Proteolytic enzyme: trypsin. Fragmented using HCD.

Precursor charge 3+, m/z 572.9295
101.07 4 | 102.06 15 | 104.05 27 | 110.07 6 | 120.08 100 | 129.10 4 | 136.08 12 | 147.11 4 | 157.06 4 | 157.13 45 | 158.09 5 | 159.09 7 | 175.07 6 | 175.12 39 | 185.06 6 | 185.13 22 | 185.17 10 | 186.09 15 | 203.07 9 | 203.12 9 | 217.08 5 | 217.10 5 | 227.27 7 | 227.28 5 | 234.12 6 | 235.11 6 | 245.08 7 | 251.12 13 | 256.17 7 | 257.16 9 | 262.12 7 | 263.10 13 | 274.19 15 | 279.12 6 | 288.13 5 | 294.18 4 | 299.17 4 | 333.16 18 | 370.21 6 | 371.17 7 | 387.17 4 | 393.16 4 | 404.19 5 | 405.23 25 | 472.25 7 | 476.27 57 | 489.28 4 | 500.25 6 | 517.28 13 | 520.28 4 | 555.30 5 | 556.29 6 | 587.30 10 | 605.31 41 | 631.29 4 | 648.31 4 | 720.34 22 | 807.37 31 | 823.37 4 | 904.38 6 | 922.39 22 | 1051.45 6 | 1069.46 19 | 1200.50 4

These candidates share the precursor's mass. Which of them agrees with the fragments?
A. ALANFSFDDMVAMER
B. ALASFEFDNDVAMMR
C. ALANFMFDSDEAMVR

C. Matches among the b and y ions: 8 for A, 4 for B and 17 for C.

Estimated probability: 99%
Annotation: E immonium at 102.06, M immonium at 104.05, F immonium at 120.08, a2 at 157.13, y1-17 at 158.09, internal-DS-28 at 175.07, y1 at 175.12, internal-DS-18 at 185.06, b2 at 185.13, internal-AN at 186.09, internal-DS at 203.07, y3(2+) at 203.12, internal-DE-28 at 217.08, internal-NF-28 at 234.12, internal-FD-28 at 235.11, internal-DE at 245.08, internal-FM-28 at 251.12, b3 at 256.17, y2-17 at 257.16, internal-NF at 262.12, internal-FD at 263.10, y2 at 274.19, internal-FM at 279.12, internal-LAN at 299.17, internal-ANF at 333.16, b4 at 370.21, internal-NFM at 393.16, y3 at 405.23, y4 at 476.27, a5 at 489.28, b5-17 at 500.25, b5 at 517.28, y5-18 at 587.30, y5 at 605.31, b6-17 at 631.29, b6 at 648.31, y6 at 720.34, y7 at 807.37, y14(2+) at 823.37, y8-18 at 904.38, y8 at 922.39, y9-18 at 1051.45, y9 at 1069.46, y10 at 1200.50